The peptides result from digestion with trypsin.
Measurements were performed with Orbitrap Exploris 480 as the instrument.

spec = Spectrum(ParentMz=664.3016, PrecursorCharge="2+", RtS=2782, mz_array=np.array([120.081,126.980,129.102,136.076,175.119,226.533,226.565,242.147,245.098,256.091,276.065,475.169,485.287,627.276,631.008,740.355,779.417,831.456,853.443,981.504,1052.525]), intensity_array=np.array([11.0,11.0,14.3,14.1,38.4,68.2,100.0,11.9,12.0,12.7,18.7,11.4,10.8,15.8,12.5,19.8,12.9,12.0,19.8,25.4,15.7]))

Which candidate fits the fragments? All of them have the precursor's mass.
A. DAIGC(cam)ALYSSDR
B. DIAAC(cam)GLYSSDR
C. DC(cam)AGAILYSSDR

C, peptide DC(cam)AGAILYSSDR.

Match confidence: confident, 99%
Matched peaks:
175.119  y1+
981.504  y9+
740.355  y6+
853.443  y7+
276.065  b2+
627.276  y5+
1052.525  y10+
136.076  imm. Y
475.169  b5+